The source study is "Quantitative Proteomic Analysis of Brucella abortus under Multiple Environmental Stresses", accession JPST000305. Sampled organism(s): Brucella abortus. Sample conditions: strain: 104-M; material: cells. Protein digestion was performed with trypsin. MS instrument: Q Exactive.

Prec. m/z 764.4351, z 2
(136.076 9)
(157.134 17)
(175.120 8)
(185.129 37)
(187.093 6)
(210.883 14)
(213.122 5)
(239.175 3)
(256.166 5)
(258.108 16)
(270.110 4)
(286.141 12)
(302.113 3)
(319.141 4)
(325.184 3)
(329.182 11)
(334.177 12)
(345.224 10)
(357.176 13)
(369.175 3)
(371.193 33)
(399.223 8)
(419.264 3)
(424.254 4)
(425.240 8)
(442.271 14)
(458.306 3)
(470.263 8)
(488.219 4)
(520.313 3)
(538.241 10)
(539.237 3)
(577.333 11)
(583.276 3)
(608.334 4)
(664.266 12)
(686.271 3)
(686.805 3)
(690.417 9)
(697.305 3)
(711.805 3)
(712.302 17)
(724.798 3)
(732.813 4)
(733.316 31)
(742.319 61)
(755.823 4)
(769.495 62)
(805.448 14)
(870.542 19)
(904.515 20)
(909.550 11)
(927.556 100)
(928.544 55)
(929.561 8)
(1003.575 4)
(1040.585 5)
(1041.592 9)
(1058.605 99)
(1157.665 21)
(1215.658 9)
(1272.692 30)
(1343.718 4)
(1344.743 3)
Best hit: LAADVMGTPTLIVAR
Estimated confidence: 0.99
Close rivals: none in contention
Modifications: none; Calculated mass: 1526.8490 Da; From protein: Isocitrate lyase (aceA, Q57BR0); Residues: 208-222; Order not shown by the fragments: L1-A2, P9-L11, V13-A14
Peak assignments: 175.12 is y1, 345.22 is y3, 458.31 is y4, 769.50 is y7, 870.54 is y8, 927.56 is y9, 1058.61 is y10, 1157.67 is y11, 1272.69 is y12, 1343.72 is y13, 185.13 is b2, 256.17 is b3, 371.19 is b4, 470.26 is b5, 909.55 is y9-H2O, 1040.59 is y10-H2O, 157.13 is a2, 258.11 is AAD internal, 286.14 is ADV internal, 357.18 is AADV internal
Likely co-fragmented peptide: GTVGPDVVDIGPLYK, charge 2, m/z 765.42; its peaks: 520.31 is y4, 577.33 is y5, 690.42 is y6, 805.45 is y7, 904.52 is y8, 1215.66 is y11